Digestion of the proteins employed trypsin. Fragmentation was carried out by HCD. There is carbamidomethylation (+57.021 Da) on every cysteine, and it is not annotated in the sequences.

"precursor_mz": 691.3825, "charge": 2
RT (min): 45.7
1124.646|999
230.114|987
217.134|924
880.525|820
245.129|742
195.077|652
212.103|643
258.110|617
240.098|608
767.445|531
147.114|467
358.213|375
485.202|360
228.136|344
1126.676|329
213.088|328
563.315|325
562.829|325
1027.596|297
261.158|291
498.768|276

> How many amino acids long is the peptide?
Peptide length = 11 residues.

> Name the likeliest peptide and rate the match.
#1 QEPFILNFFVK: 99%

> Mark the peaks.
147.114 [y(1)+], 767.445 [y(6)+], 880.525 [y(7)+], 1027.596 [y(8)+], 1124.646 [y(9)+], 562.829 [y(9)++], 258.110 [b(2)+], 240.098 [b(2)-H2O+], 485.202 [b(4)-NH3+], 230.114 [a(2)+], 217.134 [internal PF-CO], 228.136 [internal LN], 245.129 [internal PF], 261.158 [internal FI], 358.213 [internal PFI]

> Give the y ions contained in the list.
y1, y6, y7, y8 and y9.

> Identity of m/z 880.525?
The peak at m/z 880.525 belongs to y(7)+, i.e. the last 7 residues (ILNFFVK), charge 1+.

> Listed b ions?
b2.